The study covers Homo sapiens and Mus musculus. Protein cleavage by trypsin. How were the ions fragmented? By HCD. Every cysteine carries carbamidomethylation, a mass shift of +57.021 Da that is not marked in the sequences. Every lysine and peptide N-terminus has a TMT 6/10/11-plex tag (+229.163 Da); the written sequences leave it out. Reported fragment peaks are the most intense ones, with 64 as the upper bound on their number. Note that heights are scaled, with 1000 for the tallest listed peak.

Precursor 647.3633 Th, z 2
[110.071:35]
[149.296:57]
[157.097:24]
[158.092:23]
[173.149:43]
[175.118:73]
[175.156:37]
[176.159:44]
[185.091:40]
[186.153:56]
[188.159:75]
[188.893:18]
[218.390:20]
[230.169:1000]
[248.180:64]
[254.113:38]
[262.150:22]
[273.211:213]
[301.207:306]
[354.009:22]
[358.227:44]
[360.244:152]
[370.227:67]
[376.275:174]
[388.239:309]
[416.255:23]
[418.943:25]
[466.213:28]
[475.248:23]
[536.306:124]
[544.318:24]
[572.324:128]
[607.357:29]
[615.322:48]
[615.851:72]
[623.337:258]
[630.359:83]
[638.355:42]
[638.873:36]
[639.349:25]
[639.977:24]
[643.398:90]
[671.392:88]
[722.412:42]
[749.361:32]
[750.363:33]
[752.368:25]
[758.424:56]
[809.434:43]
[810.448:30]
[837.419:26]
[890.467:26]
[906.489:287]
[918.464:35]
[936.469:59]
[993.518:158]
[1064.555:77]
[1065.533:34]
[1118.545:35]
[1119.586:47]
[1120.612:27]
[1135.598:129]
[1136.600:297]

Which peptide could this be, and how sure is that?
ASPSVSCK
Match probability: 99%

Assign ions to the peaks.
m/z 230.169: whole tag
m/z 388.239: b_2
m/z 301.207: b_1
m/z 906.489: y_6
m/z 623.337: y_3
m/z 273.211: a_1
m/z 376.275: y_1
m/z 993.518: y_7
m/z 360.244: a_2
m/z 572.324: b_4
m/z 536.306: y_2
m/z 643.398: a_5
m/z 671.392: b_5
m/z 370.227: b_2-H2O
m/z 758.424: b_6
m/z 809.434: y_5
m/z 638.355: precursor-H2O^2+
m/z 722.412: y_4
m/z 185.091: int. SP
m/z 157.097: int. SP-CO

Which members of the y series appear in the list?
y1, y2, y3, y4, y5, y6 and y7.